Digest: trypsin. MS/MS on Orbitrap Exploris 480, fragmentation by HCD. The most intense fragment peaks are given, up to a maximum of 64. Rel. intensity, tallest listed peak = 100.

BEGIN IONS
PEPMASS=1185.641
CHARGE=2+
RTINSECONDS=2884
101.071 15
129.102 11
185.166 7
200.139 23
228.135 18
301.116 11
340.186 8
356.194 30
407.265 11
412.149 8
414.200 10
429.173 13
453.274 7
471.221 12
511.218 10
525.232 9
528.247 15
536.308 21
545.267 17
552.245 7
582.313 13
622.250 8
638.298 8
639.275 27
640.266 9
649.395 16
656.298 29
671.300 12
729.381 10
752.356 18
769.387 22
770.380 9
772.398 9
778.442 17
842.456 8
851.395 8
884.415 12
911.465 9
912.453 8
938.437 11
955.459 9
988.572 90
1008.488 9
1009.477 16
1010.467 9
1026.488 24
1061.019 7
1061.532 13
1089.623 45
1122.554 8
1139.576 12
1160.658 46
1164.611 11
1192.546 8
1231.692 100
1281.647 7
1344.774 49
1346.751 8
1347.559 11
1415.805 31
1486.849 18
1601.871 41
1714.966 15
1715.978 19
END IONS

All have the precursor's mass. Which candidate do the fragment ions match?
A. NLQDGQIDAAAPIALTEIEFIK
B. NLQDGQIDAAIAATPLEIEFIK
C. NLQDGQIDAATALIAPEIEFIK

NLQDGQIDAAIAATPLEIEFIK, labeled B. Tally of matched b and y ions: 18 for A, 24 for B and 18 for C.

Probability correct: 90%
Fragment ions:
- 101.07: Q immonium
- 129.10: y1-H2O
- 200.14: a2
- 228.14: b2
- 301.12: QDG internal
- 340.19: PLE internal
- 356.19: b3
- 407.27: y3
- 414.20: LQDG internal
- 429.17: QDGQ internal
- 453.27: PLEI internal
- 471.22: b4
- 511.22: b5-NH3
- 528.25: b5
- 536.31: y4
- 582.31: PLEIE internal
- 638.30: b6-H2O
- 639.28: b6-NH3
- 649.40: y5
- 656.30: b6
- 729.38: PLEIEF internal
- 752.36: b7-NH3
- 769.39: b7
- 778.44: y6
- 884.42: b8
- 938.44: b9-NH3
- 955.46: b9
- 988.57: y8
- 1008.49: b10-H2O
- 1009.48: b10-NH3
- 1026.49: b10
- 1089.62: y9
- 1122.55: b11-NH3
- 1139.58: b11
- 1160.66: y10
- 1231.69: y11
- 1281.65: b13
- 1344.77: y12
- 1415.81: y13
- 1486.85: y14
- 1601.87: y15
- 1714.97: y16
- 1715.98: y16 M+1